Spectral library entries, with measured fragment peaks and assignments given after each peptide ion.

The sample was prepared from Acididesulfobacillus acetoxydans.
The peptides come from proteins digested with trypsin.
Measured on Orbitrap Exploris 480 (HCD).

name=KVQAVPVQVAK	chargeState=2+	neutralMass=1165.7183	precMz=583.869
# m/e	Relative intensity	label
101.072	83	imm. Q
101.108	100	a1
110.073	84
120.082	75
129.103	1000	y1-H2O
130.087	68	y1-NH3
147.114	196	y1
175.121	65
183.150	128
200.104	73	internal-QA
210.162	67	b2-H2O
218.151	214	y2
228.137	63	internal-VQ
228.173	98	b2
299.172	174	internal-VQA
317.220	85	y3
321.205	88	y6(2+)
325.190	156	internal-PVQ
338.222	62	b3-H2O
356.234	66	b3
424.262	118
425.764	126	b8(2+)
427.271	72	b4
445.283	86	y4
461.287	110
495.294	121	internal-PVQVA
498.346	78	a5
526.338	357	b5
555.251	114
575.357	81	precursor-NH3(2+)
641.402	884	y6
722.457	138	b7
740.470	180	y7
811.507	320	y8
850.519	220	b8
922.547	213	y9-NH3
939.569	466	y9
949.597	87	b9
1020.632	69	b10
1038.638	232	y10
END
Confidence: high

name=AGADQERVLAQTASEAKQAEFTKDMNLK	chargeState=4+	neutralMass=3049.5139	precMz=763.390
# m/e	Relative intensity	label
101.071	274	a2
129.066	240	b2
129.103	422	y1-H2O
147.114	175	y1
200.104	198	b3
456.749	263
470.748	255	b9(2+)
505.282	164	y4
506.272	169	b10(2+)
570.296	177	b11(2+)
611.819	245	b12-H2O(2+)
620.823	179	b12(2+)
621.318	194	b12(2+)+i
649.331	224
675.340	172
726.882	161	y12(2+)
754.887	185
755.387	195
757.408	207
758.892	186	precursor-H2O(4+)
759.138	515	precursor-NH3(4+)
759.390	610	precursor-NH3(4+)+i
827.411	493	b8
849.451	168	y7
870.441	1000	y15(2+)
905.961	692	y16(2+)
929.506	335
940.486	381	b9
941.502	228
951.157	190	y25(3+)
951.473	247
951.823	214
956.483	761	y17(2+)
993.843	165	y27(3+)
996.522	176	y8
1011.531	509	b10
1012.002	175	y18-NH3(2+)
1020.512	164	y18(2+)
1043.552	178
1056.028	248	y19(2+)
END
Confidence: high

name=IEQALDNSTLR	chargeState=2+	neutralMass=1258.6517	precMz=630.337
# m/e	Relative intensity	label
101.071	374	imm. Q
102.056	205	imm. E
120.081	182
129.103	270
175.120	392	y1
215.140	518	a2
243.135	361	b2
371.194	234	b3
500.268	579	y9-H2O(2+)
500.764	255	y9-NH3(2+)
501.246	182
513.285	335
515.221	270
531.290	196
565.236	212
587.288	459
587.622	422
587.955	251
590.329	441	y5
608.620	641
608.953	746
609.289	419
656.845	342
662.297	237
692.343	183
693.339	263
705.356	979	y6
706.374	731
712.380	182
733.328	242
776.378	309
802.349	189
818.443	780	y7
878.415	202
889.479	1000	y8
949.406	581
1000.512	465	y9-NH3
1006.458	193
1017.540	743	y9
1146.583	273	y10
END
Confidence: high

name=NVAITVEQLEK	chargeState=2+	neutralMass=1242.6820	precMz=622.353
# m/e	Relative intensity	label
110.072	67
120.082	47
127.088	65
129.103	237	y1-H2O
141.103	83
143.118	77
147.114	50	y1
157.134	84	internal-AI-CO
169.098	116
171.151	57
175.121	94
185.130	55	internal-AI
185.166	77
186.125	1000	a2
201.125	58	internal-TV
214.120	621	b2
228.136	66
240.136	50
285.157	421	b3
389.242	48	y3
500.272	51	y4-NH3
517.301	84	y4
570.330	62
571.319	50
600.997	84
601.340	48
614.350	124
642.356	51
646.344	168	y5
718.365	50
744.421	50
745.415	156	y6
789.398	108
816.474	74
846.461	581	y7
902.491	142
916.414	54
959.547	343	y8
1030.581	845	y9
1139.641	56
END
Confidence: high